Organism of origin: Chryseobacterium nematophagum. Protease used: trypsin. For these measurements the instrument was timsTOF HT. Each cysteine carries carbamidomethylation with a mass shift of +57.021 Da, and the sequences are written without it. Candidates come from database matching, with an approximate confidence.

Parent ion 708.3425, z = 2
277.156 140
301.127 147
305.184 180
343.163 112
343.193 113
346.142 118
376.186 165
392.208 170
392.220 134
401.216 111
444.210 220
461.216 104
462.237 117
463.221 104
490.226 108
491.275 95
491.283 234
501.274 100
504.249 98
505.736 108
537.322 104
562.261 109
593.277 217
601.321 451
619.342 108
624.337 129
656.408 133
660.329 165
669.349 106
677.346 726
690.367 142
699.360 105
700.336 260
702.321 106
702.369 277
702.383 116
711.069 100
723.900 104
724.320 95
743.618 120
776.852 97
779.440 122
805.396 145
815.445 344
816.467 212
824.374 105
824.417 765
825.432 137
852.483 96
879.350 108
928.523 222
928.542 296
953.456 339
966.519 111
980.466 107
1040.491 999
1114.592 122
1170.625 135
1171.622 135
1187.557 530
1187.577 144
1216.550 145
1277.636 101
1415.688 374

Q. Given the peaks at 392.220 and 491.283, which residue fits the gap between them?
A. Between the peaks lies a gap of 99.063, matching valine (V), for which the residue mass is 99.068.

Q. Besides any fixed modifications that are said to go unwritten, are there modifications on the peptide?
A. None.

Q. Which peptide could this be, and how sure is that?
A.
* DLFSEFGEVSSAK [99%]

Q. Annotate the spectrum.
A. y3 305.184 | b3 376.186 | y4 392.220 | b4 463.221 | y5 491.283 | y7-17 660.329 | y7 677.346 | y8 824.417 | y9 953.456 | y10 1040.491 | y11 1187.557

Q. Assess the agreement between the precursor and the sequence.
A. With a calculated m/z of 708.3381, the error comes to +6.2 ppm.

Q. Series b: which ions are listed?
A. b3 and b4.